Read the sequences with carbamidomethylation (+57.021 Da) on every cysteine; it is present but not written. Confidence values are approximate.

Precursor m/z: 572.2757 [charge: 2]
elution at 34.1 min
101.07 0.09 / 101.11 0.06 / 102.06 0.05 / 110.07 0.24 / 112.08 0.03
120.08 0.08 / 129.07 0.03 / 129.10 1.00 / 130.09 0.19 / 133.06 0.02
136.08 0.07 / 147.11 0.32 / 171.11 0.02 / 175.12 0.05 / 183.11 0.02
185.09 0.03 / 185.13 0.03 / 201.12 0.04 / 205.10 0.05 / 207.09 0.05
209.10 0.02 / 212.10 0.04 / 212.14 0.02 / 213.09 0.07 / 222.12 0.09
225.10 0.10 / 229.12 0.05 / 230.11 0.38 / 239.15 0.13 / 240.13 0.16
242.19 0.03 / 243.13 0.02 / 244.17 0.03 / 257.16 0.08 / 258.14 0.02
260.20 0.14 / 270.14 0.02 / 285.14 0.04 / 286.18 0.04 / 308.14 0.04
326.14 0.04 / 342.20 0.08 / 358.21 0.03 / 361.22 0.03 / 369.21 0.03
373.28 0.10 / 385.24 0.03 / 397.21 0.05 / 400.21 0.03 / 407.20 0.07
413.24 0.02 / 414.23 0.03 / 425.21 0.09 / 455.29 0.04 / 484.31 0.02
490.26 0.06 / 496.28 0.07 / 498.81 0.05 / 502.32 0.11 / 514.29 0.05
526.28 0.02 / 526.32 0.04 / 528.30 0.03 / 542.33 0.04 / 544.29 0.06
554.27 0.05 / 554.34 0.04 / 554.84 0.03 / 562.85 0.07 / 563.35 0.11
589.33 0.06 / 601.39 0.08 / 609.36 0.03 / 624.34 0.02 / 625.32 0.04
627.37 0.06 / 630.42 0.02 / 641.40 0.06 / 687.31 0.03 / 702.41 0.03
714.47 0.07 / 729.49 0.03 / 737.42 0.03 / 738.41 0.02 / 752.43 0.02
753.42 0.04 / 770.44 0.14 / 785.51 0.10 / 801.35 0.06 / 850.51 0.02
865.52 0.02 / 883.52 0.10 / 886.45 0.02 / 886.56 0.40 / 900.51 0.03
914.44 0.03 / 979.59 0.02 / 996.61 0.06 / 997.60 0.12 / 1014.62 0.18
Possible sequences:
1. HSTVFDNLPN (0.99)
Molecular formula: C50H74N14O17
Precursor mass error: +1.1 ppm
Cleavages seen: 7 of 9
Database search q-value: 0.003
Interpreted peaks: immonium H = 110.07; immonium F = 120.08; y1 = 133.06; b2-H2O = 207.09; y2-H2O = 212.10; y2-NH3 = 213.09; b2 = 225.10; y2 = 230.11; b3-H2O = 308.14; b3 = 326.14; b4-H2O = 407.20; b4 = 425.21; b5-H2O = 554.27; b6 = 687.31; b7 = 801.35; b8 = 914.44

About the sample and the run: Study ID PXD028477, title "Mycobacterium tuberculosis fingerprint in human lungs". Organisms in this study: Homo sapiens and Mycobacterium tuberculosis H37Rv. Recorded for this sample: material: exhaled breath condensate; extract: total protein, trypsin digest. For digestion, trypsin was used. Spectra from Q Exactive HF-X.